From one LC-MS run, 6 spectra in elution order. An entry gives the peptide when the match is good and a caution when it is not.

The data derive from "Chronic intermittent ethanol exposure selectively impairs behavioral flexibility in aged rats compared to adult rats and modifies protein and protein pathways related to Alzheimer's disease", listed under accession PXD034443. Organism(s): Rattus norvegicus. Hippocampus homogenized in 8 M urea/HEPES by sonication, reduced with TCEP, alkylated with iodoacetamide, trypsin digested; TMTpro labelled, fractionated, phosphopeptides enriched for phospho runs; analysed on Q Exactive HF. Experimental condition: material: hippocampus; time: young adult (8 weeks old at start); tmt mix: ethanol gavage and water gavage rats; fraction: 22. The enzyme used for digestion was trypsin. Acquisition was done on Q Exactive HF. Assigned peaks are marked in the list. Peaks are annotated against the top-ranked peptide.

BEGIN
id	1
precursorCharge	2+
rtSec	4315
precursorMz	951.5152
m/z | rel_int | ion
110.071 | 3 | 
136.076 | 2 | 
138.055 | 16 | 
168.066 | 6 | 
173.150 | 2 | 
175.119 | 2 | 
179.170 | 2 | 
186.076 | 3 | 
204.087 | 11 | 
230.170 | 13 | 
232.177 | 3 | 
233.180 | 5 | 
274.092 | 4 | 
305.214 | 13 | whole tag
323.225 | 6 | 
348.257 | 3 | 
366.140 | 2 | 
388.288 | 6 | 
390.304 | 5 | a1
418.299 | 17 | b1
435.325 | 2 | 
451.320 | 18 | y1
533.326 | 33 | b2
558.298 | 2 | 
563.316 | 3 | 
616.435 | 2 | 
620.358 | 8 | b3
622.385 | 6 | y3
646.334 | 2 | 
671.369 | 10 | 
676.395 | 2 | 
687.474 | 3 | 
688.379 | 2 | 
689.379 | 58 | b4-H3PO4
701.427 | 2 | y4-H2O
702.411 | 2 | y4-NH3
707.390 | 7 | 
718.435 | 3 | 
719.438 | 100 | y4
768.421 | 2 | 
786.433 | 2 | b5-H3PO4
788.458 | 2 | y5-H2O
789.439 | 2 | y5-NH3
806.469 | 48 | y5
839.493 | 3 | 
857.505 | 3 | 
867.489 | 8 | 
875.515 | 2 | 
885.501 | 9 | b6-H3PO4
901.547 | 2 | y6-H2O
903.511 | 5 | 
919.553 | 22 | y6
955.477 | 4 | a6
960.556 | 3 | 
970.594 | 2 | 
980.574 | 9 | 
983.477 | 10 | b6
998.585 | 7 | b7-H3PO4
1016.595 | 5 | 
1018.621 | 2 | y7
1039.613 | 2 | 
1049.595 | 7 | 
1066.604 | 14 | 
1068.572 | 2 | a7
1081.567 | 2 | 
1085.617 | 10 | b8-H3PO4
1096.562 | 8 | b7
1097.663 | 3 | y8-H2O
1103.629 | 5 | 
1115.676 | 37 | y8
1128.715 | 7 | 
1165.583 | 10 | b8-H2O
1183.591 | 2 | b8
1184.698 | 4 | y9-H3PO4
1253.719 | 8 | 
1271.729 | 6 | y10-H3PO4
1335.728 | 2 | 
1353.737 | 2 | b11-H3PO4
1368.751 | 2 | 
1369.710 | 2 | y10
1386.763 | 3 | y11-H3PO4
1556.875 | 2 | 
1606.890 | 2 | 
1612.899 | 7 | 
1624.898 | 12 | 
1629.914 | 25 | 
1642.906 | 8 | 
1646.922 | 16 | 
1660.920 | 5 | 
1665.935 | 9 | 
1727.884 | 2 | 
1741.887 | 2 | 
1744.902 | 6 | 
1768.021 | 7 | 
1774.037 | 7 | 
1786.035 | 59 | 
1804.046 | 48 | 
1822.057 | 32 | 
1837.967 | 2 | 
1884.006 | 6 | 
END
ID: [TMTpro]-LDSS[Phospho]PVLSPGNK[TMTpro]
Match confidence: 0.99
Precursor mass error: +0.1 ppm; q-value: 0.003; Neutral mass: 1901.016 Da

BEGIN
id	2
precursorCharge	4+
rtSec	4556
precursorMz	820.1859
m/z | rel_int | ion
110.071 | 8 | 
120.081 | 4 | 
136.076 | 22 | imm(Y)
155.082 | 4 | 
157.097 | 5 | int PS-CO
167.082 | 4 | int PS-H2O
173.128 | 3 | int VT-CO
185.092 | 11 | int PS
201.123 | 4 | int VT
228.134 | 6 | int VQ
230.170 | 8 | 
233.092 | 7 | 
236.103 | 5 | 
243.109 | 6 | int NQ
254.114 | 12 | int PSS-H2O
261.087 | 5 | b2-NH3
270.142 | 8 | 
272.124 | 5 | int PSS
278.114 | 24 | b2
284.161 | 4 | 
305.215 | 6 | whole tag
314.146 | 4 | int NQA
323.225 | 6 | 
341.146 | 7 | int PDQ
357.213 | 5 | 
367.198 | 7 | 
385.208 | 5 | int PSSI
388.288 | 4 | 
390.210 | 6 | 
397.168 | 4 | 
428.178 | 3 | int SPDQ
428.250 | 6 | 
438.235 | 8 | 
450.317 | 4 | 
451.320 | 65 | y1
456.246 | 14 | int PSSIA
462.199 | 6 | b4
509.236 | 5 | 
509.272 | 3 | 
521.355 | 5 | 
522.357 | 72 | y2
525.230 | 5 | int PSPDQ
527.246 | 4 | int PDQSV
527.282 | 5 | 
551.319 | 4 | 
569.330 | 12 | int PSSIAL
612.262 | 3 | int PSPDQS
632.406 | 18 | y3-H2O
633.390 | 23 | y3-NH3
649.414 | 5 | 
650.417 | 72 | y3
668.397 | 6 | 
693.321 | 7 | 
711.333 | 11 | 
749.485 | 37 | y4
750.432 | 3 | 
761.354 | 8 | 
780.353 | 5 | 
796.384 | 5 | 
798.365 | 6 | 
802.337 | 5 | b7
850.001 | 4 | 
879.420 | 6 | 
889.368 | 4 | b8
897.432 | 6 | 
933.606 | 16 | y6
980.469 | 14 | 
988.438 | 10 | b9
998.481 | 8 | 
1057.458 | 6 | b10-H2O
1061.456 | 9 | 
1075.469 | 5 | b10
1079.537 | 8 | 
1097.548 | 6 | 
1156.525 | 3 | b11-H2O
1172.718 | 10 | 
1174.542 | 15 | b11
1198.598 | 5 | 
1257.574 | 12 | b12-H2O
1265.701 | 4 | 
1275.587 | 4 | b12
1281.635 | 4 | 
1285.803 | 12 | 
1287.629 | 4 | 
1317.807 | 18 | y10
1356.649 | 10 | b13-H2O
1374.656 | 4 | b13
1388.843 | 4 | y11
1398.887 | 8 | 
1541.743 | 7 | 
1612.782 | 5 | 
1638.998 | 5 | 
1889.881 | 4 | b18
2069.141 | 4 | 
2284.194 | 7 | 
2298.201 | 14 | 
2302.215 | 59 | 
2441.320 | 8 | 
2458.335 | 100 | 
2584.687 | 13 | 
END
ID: YNPSPDQSVSVTVTTNQAAPSSIALVQAK[TMTpro]
Match confidence: 0.99
Precursor mass error: -0.5 ppm; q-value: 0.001; Neutral mass: 3276.714 Da

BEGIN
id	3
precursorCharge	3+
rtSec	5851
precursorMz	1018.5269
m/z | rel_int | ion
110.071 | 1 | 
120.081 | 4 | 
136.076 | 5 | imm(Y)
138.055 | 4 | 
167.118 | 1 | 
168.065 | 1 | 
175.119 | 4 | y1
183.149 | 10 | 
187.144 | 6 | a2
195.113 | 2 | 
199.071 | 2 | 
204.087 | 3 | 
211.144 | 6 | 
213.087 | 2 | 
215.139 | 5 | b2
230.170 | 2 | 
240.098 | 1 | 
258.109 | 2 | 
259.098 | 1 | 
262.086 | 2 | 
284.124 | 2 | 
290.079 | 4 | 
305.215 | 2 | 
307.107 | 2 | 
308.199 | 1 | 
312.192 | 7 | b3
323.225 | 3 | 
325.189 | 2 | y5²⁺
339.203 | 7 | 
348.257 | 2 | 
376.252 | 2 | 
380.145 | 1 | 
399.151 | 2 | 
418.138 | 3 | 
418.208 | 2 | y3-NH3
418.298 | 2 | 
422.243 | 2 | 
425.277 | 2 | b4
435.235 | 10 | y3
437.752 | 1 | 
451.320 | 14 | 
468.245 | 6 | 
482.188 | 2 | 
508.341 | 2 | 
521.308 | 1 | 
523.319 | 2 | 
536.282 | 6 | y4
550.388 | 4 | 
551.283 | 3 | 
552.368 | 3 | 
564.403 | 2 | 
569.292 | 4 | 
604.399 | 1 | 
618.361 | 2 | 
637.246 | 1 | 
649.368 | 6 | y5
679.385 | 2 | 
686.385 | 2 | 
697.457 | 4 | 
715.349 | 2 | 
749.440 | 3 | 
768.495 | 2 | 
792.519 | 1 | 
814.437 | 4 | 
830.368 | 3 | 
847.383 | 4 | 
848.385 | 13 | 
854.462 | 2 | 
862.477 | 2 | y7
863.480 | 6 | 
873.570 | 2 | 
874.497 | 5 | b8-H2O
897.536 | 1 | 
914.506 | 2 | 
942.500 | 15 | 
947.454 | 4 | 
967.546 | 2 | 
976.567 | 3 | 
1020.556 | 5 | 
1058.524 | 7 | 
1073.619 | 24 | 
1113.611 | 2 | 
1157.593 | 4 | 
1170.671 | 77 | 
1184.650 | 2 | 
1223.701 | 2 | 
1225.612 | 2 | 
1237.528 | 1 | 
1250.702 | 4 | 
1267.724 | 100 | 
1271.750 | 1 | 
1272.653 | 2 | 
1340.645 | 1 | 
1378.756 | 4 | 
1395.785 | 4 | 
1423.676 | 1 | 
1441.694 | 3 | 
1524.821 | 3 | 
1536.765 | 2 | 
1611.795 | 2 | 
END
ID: TLPIPLQETYDVC[Carbamidomethyl]EQPPPLNVLTPYR
Match confidence: 0.85
Precursor mass error: +0.3 ppm; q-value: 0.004; Neutral mass: 3052.559 Da

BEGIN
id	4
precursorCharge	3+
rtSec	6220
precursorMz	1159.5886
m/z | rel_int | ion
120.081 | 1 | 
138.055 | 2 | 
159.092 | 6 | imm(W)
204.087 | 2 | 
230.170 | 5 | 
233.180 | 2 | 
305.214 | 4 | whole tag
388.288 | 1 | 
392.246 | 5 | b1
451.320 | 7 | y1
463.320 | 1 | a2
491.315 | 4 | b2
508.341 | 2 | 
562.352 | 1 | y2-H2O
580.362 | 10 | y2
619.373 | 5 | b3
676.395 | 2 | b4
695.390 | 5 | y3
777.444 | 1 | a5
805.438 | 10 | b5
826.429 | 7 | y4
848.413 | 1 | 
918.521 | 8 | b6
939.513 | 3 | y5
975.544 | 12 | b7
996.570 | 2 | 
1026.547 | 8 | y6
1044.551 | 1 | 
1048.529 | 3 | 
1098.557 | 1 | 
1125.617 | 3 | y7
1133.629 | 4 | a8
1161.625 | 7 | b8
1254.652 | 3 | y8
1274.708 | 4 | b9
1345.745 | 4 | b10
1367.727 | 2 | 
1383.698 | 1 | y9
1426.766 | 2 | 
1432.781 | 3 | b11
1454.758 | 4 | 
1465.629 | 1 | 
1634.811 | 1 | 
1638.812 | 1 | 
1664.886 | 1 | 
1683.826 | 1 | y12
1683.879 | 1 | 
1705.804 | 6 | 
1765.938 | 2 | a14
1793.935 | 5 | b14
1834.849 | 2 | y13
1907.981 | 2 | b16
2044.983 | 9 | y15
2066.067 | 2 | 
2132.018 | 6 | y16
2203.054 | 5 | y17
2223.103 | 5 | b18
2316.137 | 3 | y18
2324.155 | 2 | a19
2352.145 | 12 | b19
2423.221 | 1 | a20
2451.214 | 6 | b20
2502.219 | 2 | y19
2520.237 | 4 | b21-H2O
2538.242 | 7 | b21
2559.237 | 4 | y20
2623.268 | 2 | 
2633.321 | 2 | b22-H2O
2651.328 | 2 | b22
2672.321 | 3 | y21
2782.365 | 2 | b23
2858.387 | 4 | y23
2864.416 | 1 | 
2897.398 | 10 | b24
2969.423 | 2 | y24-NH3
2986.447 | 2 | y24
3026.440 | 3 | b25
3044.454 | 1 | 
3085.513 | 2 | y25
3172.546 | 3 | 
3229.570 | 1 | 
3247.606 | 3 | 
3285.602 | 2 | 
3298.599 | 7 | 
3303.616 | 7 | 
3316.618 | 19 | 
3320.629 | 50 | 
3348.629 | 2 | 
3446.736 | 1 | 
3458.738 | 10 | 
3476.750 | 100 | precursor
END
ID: [TMTpro]-SVQGELGWIASPLEGGWEEVSIMDEK[TMTpro] with a sodium ion in place of a proton (+21.982 Da); the site is not settled
Match confidence: 0.90
Neutral mass: 3475.744 Da

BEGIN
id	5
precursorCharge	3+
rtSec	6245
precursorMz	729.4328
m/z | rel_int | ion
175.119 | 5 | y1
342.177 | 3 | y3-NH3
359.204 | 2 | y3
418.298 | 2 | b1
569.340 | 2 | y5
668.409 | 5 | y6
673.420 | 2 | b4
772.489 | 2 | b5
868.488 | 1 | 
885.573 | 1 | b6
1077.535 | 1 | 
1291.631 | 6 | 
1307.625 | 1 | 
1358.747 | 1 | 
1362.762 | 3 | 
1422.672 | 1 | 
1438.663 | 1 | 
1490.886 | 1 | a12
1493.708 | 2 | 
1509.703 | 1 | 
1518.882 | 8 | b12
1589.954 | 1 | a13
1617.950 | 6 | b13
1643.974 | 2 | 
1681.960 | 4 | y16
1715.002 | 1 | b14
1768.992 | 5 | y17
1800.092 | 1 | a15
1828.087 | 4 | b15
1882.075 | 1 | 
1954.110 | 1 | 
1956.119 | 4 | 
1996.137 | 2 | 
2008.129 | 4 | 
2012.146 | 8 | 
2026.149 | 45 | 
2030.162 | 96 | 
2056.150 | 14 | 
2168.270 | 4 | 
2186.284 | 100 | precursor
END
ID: [TMTpro]-LSPAVLLQGLAEVPIPSR and a sodium ion in place of a proton (+21.982 Da), position not fixed by the fragments
Match confidence: 0.90
Neutral mass: 2185.277 Da

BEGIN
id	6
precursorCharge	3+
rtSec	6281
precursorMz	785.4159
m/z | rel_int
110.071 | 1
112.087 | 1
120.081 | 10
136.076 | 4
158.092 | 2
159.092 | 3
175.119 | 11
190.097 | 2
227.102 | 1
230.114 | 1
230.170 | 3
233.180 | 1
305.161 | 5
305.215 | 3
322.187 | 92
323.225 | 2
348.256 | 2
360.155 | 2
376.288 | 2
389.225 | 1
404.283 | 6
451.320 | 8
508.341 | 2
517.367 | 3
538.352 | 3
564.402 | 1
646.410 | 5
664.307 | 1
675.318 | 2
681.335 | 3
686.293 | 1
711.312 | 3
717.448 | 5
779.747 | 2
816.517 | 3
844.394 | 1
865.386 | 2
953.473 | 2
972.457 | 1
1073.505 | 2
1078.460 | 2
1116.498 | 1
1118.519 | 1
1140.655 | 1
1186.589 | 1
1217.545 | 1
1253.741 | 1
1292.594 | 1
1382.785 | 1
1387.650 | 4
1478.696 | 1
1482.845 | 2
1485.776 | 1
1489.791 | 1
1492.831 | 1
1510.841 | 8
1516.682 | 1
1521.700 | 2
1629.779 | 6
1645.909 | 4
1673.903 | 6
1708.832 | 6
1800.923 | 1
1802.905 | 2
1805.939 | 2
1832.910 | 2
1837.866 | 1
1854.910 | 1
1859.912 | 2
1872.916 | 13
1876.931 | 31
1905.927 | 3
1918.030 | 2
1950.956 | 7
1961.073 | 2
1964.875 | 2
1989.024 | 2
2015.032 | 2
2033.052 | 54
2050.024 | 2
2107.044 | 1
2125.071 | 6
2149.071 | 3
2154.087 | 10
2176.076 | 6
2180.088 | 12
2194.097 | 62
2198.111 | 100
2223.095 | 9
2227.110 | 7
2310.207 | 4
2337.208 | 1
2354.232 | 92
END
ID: no peptide assigned
Neutral mass: 2353.226 Da